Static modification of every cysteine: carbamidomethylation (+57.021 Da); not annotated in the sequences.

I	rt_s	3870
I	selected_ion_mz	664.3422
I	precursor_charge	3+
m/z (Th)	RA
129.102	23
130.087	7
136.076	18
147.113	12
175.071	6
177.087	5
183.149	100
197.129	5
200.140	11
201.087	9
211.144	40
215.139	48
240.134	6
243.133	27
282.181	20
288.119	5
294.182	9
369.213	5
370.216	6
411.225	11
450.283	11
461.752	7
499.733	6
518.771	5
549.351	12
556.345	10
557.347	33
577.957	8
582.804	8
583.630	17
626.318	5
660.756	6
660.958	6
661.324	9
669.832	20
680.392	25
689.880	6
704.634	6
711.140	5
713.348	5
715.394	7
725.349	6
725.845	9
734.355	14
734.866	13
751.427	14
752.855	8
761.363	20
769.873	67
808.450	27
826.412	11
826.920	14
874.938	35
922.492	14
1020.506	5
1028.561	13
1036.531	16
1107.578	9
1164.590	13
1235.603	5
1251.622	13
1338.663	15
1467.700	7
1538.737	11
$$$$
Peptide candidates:
  LEPIAESSGANNGAMVRFK (0.90)
PTMs: none | Monoisotopic mass: 1989.9942 Da | Error: +5.3 ppm | Share of listed intensity explained: 79% | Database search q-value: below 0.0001 | Source protein: Nucleoporin SEH1 (LOC113505304, A0A7E5WSG7) | Protein positions: 273-291 | Stretches of unproven order: L1-E2
Fragment ions:
129.102,y1-H2O+
130.087,y1-NH3+
147.113,y1+
175.071,internal SS
183.149,internal PI-CO
201.087,internal AE
211.144,internal PI
215.139,a2+
243.133,b2+
282.181,internal PIA
288.119,internal AES
294.182,y2+
411.225,internal EPIA
450.283,y3+
461.752,y8++
518.771,y9++
549.351,y4+
582.804,y11++
583.630,y17+++
626.318,y12++
661.324,y13-NH3++
669.832,y13++
680.392,y5+
725.349,y14-H2O++
725.845,y14-NH3++
734.355,y14++
751.427,y6+
761.363,y15-NH3++
769.873,y15++
808.450,y7+
826.412,y16++
826.920,y16++ isotope
874.938,y17++
922.492,y8+
1036.531,y9+
1107.578,y10+
1164.590,y11+
1251.622,y12+
1338.663,y13+
1467.700,y14+
1538.737,y15+

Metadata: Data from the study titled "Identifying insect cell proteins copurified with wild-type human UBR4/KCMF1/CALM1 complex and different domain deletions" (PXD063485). Sampled organism(s): Trichoplusia ni. Conditions of this sample: strain: High Five cells; material: purified recombinant human UBR4/KCMF1/CALM1 complex with copurified insect proteins; extract: HisTrap affinity and size-exclusion purification. The peptides result from digestion with trypsin. The instrument in this experiment was Orbitrap Exploris 480; ions were fragmented by HCD.